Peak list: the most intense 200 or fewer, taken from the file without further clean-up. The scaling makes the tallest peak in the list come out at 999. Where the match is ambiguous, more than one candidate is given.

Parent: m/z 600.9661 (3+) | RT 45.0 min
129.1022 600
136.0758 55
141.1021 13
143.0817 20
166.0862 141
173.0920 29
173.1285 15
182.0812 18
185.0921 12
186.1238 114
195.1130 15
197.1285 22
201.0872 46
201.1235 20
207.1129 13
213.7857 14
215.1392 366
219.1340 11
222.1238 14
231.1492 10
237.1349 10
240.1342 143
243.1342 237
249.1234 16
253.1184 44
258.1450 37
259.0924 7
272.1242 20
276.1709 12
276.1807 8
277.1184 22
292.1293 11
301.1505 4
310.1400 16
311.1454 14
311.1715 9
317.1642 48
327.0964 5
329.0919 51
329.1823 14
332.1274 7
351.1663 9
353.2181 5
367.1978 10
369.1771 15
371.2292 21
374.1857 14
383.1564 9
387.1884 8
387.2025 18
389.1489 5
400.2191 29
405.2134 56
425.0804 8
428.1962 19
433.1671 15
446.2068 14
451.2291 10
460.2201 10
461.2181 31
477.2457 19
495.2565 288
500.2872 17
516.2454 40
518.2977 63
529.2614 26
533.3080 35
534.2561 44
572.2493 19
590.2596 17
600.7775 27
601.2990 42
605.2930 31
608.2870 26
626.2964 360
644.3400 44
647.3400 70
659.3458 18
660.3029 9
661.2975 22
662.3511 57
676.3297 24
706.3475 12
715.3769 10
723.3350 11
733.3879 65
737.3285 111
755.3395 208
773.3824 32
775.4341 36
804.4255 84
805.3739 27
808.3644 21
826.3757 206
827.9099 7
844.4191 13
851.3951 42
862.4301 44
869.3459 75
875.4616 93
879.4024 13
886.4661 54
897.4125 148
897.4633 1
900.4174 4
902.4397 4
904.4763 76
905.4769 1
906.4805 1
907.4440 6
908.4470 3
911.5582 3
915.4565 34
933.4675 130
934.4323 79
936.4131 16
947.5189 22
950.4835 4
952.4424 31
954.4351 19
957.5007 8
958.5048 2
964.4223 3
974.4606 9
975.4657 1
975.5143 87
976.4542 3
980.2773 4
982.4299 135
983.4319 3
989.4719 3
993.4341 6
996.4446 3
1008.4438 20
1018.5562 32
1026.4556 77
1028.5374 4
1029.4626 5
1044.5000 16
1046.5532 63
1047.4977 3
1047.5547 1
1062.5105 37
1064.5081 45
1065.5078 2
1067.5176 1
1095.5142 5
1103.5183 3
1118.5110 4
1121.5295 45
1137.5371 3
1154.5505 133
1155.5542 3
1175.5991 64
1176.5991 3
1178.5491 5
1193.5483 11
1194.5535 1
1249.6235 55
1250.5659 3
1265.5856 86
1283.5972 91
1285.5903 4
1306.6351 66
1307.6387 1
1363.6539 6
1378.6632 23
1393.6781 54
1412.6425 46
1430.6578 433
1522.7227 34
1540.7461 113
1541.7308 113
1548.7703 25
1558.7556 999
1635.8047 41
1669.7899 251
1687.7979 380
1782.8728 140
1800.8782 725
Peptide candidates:
1) IEKFEKEAAEMGKGSF [0.99]
PTMs: none; Formula: C80H125N19O26S; Calculated mass: 1799.8764 Da; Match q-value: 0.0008; Order not fixed by the main ion series: none
What each peak is: 1558.7556 [y14] | 1800.8782 [precursor] | 1430.6578 [y13] | 1687.7979 [y15] | 215.1392 [a2] | 626.2964 [y6] | 495.2565 [y5] | 1669.7899 [y15-18] | 243.1342 [b2] | 755.3395 [y7] | 826.3757 [y8] | 897.4125 [y9] | 240.1342 [int EK-18] | 166.0862 [y1] | 1154.5505 [y11] | 186.1238 [int GK] | 1541.7308 [y14-17] | 1540.7461 [y14-18] | 737.3285 [y7-18] | 1283.5972 [y12] | 975.5143 [b8] | 1265.5856 [y12-18] | 1026.4556 [y10] | 904.4763 [b7] | 647.3400 [b5] | 1306.6351 [b11] | 1175.5991 [b10] | 1046.5532 [b9] | 518.2977 [b4] | 405.2134 [int EKF] | 886.4661 [b7-18] | 317.1642 [int MGK] | 201.0872 [int EA] | 1412.6425 [y13-18] | 534.2561 [int EKFE] | 253.1184 [y2] | 1635.8047 [b15] | 258.1450 [int EK] | 775.4341 [b6] | 533.3080 [int KFEK] | 1018.5562 [a9] | 173.0920 [int EA-28] | 400.2191 [int KEAA] | 608.2870 [y6-18] | 1548.7703 [b14] | 277.1184 [int FE] | 947.5189 [a8] | 371.2292 [b3] | 808.3644 [y8-18] | 143.0817 [int AA] | 272.1242 [int EAA] | 1008.4438 [y10-18] | 477.2457 [y5-18] | 387.2025 [int EKF-18] | 500.2872 [b4-18] | 249.1234 [int FE-28] | 310.1400 [y3] | 369.1771 [int EKE-18] | 329.1823 [int KEA] | 374.1857 [int MGKG] | 446.2068 [int EMGK] | 879.4024 [y9-18] | 276.1709 [int KF] | 292.1293 [y3-18] | 311.1715 [int KEA-18] | 387.1884 [int EKE] | 957.5007 [b8-18] | 332.1274 [int AEM] | 1363.6539 [b12] | 389.1489 [int AEMG] | 353.2181 [b3-18] | 1028.5374 [b9-18] | 1176.5991 [b10 iso1] | 1155.5542 [y11 iso1] | 958.5048 [b8-18 iso1] | 1047.5547 [b9 iso1] | 905.4769 [b7 iso1] | 1307.6387 [b11 iso1] | 906.4805 [b7 iso2]

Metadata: The study covers Homo sapiens and Human immunodeficiency virus 1. Recorded for this sample: strain: CD4.221-C*12:02; material: B lymphoblastoid cells; treatment: HIV-1 NL4-3 PolV472A infection; genotype: virus Pol V472A mutant; time: 3 days post infection; extract: HLA class I peptides (W6/32 immunoprecipitation); fraction: odd fraction pool. Measurement was carried out with no protease digestion. Instrument for these spectra: Q Exactive HF.